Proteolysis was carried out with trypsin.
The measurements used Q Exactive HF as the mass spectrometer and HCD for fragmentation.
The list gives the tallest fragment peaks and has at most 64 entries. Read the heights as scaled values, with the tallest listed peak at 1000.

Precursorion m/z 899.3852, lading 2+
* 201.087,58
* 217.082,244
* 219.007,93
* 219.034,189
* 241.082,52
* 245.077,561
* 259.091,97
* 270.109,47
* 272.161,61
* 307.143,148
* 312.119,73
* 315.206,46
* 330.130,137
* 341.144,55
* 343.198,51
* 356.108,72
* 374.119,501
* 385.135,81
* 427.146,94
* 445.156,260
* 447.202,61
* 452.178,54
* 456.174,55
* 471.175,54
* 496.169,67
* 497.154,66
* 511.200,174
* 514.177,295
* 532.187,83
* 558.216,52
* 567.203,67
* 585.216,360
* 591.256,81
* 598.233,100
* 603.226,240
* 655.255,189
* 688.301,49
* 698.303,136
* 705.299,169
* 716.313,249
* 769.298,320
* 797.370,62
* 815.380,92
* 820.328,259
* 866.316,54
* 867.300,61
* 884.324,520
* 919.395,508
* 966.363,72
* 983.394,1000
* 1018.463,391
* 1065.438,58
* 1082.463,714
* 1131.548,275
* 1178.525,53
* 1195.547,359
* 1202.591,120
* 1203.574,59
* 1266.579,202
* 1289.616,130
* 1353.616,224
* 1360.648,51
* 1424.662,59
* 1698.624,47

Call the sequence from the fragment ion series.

The precursor m/z of 899.3852 at charge 2+ translates to a neutral mass of 1796.756 Da.

y fragments, read from the C-terminus, starting with one water and one proton (19.018):
y2 307.143: +288.125 = a gap (could be C(+57.02) + K, in either order)
y4 511.200: +204.057 = a gap (could be G + M(+15.99), in either order)
y5 598.233: +87.033 = S
y6 655.255: +57.022 = G
y7 769.298: +114.043 = N
y8 884.324: +115.026 = D
y9 983.394: +99.070 = V
y10 1082.463: +99.069 = V
y11 1195.547: +113.084 = L/I
y12 1266.579: +71.032 = A
y13 1353.616: +87.037 = S
y14 1424.662: +71.046 = A
The last y ion falls 373.10 short of MH+, which corresponds to a stretch of undetermined residues

b-ion ladder, read starting at the N-terminus, from a single proton (1.007):
b2 245.077: +244.070 = a gap (could be D + E, or M(+15.99) + P, in either order)
b3 374.119: +129.042 = E
b4 445.156: +71.037 = A
b5 532.187: +87.031 = S
b6 603.226: +71.039 = A
b7 716.313: +113.087 = L/I
b8 815.380: +99.067 = V

Result: [244.070]EASALVVDNGS[204.057][288.125], incomplete where a mass is shown. Mass does not tell L from I, so L stands for either.

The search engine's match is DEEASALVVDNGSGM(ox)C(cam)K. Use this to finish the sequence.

DE accounts for the 244.070 gap (calc. 244.070).
GM(ox) accounts for the 204.057 gap (calc. 204.057).
C(cam)K accounts for the 288.125 gap (calc. 288.126).
Peptide mass: 1796.756 Da (calculated).

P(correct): 0.99
Labelled peaks: {"internal EA": 201.087, "a(2)": 217.082, "internal EE-H2O": 241.082, "b(2)": 245.077, "internal EE": 259.091, "internal SAL": 272.161, "y(2)": 307.143, "internal EEA-H2O": 312.119, "internal EEA": 330.130, "internal ASAL": 343.198, "b(3)-H2O": 356.108, "b(3)": 374.119, "b(4)-H2O": 427.146, "b(4)": 445.156, "y(4)-CH4SO": 447.202, "y(4)": 511.200, "b(5)-H2O": 514.177, "b(5)": 532.187, "b(6)-H2O": 585.216, "y(6)-CH4SO": 591.256, "y(5)": 598.233, "b(6)": 603.226, "y(6)": 655.255, "b(7)-H2O": 698.303, "y(7)-CH4SO": 705.299, "b(7)": 716.313, "y(7)": 769.298, "b(8)-H2O": 797.370, "b(8)": 815.380, "y(8)-CH4SO": 820.328, "y(8)-H2O": 866.316, "y(8)-NH3": 867.300, "y(8)": 884.324, "y(9)-CH4SO": 919.395, "y(9)-NH3": 966.363, "y(9)": 983.394, "y(10)-CH4SO": 1018.463, "y(10)-NH3": 1065.438, "y(10)": 1082.463, "y(11)-CH4SO": 1131.548, "y(11)-NH3": 1178.525, "y(11)": 1195.547, "y(12)-CH4SO": 1202.591, "y(12)": 1266.579, "y(13)-CH4SO": 1289.616, "y(13)": 1353.616, "y(14)-CH4SO": 1360.648, "y(14)": 1424.662}